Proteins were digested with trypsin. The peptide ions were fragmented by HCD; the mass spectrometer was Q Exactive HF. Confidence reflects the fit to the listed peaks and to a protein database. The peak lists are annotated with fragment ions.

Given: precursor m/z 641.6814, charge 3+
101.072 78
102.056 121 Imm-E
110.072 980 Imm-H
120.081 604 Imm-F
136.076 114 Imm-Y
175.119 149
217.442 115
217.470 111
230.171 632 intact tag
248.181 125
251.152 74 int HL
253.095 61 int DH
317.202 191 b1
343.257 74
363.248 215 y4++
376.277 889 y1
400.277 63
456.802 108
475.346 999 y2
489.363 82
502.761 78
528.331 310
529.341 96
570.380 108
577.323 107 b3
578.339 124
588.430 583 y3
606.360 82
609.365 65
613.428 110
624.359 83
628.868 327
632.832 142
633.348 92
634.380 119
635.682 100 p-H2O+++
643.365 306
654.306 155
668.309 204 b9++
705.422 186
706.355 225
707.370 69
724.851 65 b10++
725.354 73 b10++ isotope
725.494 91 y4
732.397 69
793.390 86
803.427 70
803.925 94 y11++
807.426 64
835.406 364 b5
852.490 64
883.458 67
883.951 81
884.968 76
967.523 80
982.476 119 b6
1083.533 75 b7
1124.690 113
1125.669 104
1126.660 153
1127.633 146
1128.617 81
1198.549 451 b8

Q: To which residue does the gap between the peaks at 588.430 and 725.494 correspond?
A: The gap equals 137.064 and corresponds to histidine (H), which has a residue mass of 137.059.

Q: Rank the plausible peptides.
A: [+229.1629]-SPYQ[+0.9840]EFTDHLVK[+229.1629] (0.99)

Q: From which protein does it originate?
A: Small ribosomal subunit protein uS5 (Rps2, P27952), residues 264 to 275; number of other genes with the same peptide: 11.

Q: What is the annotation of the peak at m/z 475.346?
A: The peak at m/z 475.346 is assigned to y2, which represents the last 2 residues (VK), charge 1+.

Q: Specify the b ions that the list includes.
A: b1, b3, b5, b6, b7, b8, b9 and b10.

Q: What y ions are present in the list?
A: y1, y2, y3, y4 and y11.